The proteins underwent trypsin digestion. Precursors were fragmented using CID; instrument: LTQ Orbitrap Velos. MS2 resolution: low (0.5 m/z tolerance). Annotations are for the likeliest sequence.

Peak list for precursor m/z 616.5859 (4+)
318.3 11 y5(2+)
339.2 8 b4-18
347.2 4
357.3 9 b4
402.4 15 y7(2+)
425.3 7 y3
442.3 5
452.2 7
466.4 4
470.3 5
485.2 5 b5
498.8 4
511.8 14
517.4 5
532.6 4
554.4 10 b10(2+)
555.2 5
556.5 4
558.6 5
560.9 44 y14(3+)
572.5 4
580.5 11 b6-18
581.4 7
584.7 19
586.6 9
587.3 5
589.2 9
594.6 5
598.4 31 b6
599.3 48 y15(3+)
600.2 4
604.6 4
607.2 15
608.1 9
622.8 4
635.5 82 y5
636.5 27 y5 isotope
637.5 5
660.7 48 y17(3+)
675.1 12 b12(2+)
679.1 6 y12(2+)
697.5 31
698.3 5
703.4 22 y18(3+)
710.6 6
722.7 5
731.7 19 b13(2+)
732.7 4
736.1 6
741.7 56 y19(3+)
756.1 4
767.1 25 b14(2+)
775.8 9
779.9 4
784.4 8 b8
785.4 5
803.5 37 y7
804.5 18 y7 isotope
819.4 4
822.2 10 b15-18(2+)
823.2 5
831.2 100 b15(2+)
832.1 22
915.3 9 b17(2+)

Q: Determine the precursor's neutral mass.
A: 2462.314 Da, found by subtracting 1.00728 from the m/z and multiplying the difference by 4.

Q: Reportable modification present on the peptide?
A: Nope.

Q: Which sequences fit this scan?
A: AGLDQLADWHLQIAQPAPLHLR, 0.99

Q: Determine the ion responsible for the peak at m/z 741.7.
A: The peak at m/z 741.7 belongs to y19(3+), i.e. the last 19 residues (DQLADWHLQIAQPAPLHLR), charge 3+.